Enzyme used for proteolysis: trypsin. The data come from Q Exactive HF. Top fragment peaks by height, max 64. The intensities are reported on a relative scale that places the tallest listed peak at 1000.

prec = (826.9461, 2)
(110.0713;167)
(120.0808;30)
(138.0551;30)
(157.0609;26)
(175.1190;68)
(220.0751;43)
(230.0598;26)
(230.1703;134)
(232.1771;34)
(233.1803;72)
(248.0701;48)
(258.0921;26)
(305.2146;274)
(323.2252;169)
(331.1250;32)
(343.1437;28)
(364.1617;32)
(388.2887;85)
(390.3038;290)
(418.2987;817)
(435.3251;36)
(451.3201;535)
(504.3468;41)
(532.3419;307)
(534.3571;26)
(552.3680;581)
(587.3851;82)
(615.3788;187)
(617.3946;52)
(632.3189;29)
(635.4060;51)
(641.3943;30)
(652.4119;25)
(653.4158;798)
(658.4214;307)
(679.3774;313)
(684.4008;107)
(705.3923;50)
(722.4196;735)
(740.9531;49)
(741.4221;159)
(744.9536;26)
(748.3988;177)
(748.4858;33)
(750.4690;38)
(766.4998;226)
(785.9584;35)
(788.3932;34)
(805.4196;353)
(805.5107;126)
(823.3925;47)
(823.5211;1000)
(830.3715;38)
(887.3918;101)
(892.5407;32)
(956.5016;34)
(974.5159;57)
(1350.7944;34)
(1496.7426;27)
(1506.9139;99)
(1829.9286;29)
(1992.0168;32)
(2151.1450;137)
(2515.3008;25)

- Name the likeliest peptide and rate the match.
  (tmtpro)-INM(ox)C(triox)GLTTK(tmtpro)
ID confidence: 0.90

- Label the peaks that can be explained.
  y5 823.5211
b1 418.2987
y3 653.4158
y2 552.3680
y1 451.3201
b3 679.3774
b2 532.3419
a1 390.3038
tag ion 305.2146
y4 766.4998
b3-CH4SO 615.3788
y5-H2O 805.5107
b5 887.3918
y6 974.5159
y3-H2O 635.4060
b5-CH4SO 823.3925
a2 504.3468
b4 830.3715
y6-H2O 956.5016
y4-H2O 748.4858
y2-H2O 534.3571

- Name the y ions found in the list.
  y1, y2, y3, y4, y5 and y6.